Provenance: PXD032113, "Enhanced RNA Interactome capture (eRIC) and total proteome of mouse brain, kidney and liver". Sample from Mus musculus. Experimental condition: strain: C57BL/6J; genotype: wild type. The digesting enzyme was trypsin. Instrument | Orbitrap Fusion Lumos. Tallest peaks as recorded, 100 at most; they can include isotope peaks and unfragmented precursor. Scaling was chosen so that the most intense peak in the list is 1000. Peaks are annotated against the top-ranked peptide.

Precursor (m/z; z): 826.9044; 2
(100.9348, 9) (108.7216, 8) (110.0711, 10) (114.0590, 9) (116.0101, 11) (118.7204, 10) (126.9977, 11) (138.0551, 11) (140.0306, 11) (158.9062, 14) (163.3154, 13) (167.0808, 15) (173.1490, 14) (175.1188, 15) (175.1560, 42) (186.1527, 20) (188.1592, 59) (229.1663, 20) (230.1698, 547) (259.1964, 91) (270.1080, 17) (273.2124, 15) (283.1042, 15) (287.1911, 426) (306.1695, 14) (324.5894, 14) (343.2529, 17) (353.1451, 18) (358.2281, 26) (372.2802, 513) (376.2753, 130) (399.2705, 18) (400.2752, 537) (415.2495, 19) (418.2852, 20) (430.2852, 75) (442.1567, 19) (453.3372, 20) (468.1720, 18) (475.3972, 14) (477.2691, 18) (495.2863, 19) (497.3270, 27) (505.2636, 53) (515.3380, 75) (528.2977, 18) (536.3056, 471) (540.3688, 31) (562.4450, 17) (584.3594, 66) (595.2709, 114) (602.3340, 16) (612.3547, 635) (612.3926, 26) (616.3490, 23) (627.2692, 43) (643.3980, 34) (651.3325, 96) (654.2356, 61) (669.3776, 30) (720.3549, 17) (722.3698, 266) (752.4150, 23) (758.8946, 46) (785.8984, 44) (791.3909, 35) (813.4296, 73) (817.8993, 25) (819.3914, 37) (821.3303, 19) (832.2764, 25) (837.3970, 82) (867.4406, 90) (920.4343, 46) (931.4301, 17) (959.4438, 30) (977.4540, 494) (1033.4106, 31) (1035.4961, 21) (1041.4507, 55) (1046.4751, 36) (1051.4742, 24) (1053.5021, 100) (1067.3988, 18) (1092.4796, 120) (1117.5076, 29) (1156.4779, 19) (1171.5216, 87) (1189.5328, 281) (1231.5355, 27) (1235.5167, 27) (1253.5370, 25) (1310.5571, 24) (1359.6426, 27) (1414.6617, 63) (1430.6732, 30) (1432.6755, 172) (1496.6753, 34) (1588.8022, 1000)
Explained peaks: 376.2753 -> y1, 536.3056 -> y2, 651.3325 -> y3, 722.3698 -> y4, 837.3970 -> y5, 1041.4507 -> y7, 1156.4779 -> y8, 1253.5370 -> y9, 627.2692 -> y9++, 287.1911 -> b1, 400.2752 -> b2, 497.3270 -> b3, 612.3547 -> b4, 669.3776 -> b5, 931.4301 -> b7, 1117.5076 -> b9, 819.3914 -> y5-H2O, 920.4343 -> y6-CH4SO, 977.4540 -> y7-CH4SO, 1092.4796 -> y8-CH4SO, 1189.5328 -> y9-CH4SO, 1235.5167 -> y9-H2O, 595.2709 -> y9-CH4SO++, 752.4150 -> b6-CH4SO, 867.4406 -> b7-CH4SO, 1053.5021 -> b9-CH4SO, 259.1964 -> a1, 372.2802 -> a2, 584.3594 -> a4, 817.8993 -> precursor-H2O++, 270.1080 -> int PN[+0.9840]G, 230.1698 -> cleaved tag
Candidate: [+229.1629]-GLPN[+0.9840]GM[+15.9949]DADC[+57.0215]K[+229.1629] (0.99)
Modified residues: a TMT 6/10/11-plex tag on the N-terminus, deamidation on N4, oxidation on M6, carbamidomethylation on C10 and a TMT 6/10/11-plex tag on K11; Share of listed intensity explained: 65%; Bond coverage: 10 of 10; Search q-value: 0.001; Protein match: Pumilio homolog 2 (Pum2, Q80U58); Protein's organism: Mus musculus; Order taken from the database: none